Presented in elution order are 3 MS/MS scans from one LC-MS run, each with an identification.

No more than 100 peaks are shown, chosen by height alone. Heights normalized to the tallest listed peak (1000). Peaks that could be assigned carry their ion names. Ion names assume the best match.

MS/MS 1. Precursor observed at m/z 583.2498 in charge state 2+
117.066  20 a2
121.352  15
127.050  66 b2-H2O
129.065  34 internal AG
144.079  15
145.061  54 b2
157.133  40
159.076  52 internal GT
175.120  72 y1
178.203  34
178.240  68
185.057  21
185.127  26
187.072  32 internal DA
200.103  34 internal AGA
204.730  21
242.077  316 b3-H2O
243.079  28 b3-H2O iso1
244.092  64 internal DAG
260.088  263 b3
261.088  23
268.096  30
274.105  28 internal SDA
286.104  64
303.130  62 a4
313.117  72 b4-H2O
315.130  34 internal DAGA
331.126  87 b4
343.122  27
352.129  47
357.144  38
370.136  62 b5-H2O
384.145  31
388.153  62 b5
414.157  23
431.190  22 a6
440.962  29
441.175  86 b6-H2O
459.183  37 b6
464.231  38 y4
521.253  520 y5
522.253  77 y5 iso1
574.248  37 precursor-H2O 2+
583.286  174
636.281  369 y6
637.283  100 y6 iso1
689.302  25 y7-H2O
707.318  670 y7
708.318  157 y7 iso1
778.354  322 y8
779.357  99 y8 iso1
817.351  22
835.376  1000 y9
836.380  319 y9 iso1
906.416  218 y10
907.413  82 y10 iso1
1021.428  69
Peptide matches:
1. GSDAGAADGGTMR (confident, 99%)
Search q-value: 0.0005

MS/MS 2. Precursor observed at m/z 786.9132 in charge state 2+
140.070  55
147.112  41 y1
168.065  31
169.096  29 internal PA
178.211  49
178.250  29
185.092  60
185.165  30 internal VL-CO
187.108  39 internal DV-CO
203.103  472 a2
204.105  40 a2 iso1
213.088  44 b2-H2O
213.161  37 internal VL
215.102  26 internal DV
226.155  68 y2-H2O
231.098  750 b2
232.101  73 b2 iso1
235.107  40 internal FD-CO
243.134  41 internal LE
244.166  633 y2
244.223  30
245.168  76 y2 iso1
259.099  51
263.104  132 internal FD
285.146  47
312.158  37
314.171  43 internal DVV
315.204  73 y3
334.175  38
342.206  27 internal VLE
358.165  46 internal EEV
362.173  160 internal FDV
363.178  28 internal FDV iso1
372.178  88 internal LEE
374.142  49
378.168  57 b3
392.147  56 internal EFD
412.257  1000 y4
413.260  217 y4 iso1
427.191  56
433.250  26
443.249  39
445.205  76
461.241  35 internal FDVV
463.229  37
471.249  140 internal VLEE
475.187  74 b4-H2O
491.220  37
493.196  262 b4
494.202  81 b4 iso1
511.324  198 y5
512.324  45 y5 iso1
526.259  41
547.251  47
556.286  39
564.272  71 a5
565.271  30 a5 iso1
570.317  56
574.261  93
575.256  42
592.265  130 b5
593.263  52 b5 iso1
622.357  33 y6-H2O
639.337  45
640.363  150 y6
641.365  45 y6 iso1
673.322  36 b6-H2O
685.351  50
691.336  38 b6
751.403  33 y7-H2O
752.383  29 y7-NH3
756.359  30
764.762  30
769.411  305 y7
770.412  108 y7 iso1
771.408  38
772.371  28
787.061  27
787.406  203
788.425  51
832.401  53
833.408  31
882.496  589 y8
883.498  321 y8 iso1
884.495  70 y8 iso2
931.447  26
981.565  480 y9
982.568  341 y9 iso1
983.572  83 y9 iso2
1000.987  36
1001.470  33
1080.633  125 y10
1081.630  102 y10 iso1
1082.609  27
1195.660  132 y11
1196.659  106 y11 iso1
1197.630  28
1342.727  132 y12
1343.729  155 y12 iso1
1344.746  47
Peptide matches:
1. TEFDVVLEEVPAPK (confident, 99%)
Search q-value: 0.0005

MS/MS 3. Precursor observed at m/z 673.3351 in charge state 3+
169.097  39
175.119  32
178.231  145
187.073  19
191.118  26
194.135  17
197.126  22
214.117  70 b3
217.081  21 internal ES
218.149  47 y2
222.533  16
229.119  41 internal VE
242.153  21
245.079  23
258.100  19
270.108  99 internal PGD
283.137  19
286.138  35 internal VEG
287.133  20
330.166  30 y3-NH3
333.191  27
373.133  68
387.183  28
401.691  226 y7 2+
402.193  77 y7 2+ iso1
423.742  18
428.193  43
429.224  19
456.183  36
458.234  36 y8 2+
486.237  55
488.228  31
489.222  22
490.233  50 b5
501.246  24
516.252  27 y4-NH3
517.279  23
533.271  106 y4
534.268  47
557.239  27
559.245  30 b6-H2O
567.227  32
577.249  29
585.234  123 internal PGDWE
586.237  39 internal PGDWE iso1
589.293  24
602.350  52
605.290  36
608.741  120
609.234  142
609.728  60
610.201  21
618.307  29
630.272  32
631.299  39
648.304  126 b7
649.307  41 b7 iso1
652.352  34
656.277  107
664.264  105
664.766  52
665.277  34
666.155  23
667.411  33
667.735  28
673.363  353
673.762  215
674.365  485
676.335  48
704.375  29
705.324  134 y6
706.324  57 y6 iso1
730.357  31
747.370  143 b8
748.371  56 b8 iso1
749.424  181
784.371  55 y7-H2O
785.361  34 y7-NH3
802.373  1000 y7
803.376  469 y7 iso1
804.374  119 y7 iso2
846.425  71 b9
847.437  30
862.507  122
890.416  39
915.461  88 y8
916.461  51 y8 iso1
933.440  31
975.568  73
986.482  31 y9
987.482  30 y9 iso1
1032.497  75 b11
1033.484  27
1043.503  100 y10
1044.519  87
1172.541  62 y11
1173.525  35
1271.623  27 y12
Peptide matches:
1. AAAFESAVVEGALPGDWEAK (confident, 99%)
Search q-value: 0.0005

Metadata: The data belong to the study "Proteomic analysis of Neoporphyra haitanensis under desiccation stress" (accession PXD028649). The origin of the sample is Pyropia haitanensis. Experimental condition: material: thalli; treatment: desiccation to 5% relative water content. Protease: trypsin. Measured on Orbitrap Fusion Lumos (HCD).